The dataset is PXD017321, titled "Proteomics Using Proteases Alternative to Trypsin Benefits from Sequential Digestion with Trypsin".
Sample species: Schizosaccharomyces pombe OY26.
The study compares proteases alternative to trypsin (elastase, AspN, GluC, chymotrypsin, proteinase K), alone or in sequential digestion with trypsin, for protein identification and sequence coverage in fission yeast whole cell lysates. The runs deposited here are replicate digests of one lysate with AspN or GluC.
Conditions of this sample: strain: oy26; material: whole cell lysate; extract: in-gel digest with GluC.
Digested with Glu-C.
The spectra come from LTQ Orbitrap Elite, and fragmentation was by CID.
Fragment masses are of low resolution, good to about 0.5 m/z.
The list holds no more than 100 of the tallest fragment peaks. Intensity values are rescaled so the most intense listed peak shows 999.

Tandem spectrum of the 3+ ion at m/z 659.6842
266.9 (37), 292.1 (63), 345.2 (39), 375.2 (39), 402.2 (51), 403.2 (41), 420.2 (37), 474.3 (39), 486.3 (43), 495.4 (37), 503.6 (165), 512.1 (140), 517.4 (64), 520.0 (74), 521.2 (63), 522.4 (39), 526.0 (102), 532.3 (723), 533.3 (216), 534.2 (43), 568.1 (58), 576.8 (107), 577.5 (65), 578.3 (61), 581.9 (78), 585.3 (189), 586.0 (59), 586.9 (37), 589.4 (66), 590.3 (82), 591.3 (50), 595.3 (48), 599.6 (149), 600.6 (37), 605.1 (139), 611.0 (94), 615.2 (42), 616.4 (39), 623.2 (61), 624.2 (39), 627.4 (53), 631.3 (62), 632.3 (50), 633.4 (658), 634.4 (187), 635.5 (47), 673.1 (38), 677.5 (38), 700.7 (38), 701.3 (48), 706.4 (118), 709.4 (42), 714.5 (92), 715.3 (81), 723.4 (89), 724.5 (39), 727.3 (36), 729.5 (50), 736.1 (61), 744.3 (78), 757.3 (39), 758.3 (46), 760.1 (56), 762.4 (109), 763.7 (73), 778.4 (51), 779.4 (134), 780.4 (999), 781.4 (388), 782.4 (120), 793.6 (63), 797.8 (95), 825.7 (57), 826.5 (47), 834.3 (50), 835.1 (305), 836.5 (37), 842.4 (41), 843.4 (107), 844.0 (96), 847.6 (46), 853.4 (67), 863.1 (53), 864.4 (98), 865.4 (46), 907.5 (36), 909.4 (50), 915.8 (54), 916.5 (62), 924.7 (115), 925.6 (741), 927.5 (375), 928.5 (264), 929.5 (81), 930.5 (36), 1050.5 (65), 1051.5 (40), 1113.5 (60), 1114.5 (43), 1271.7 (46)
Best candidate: KYQTGKSAWFFTPLRF [very strong]
Monoisotopic mass: 1976.0309 Da
Bonds covered: 8 of 15
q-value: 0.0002
Source protein: Large ribosomal subunit protein eL27B (rpl2702, O74538)
Residues: 121-136
Species: Schizosaccharomyces pombe
Annotation: 532.3 y4, 633.4 y5, 780.4 y6, 927.5 y7, 1113.5 y8, 1271.7 y10, 779.4 y13++, 843.4 y14++, 292.1 b2, 420.2 b3, 706.4 b6, 864.4 b8, 1050.5 b9, 526.0 b9++, 599.6 b10++, 723.4 b12++, 762.4 y6-H2O, 909.4 y7-H2O, 402.2 b3-H2O, 590.3 b10-H2O++, 714.5 b12-H2O++, 533.3 y4 isotope, 634.4 y5 isotope, 781.4 y6 isotope, 865.4 b8 isotope, 928.5 y7 isotope, 1051.5 b9 isotope, 1114.5 y8 isotope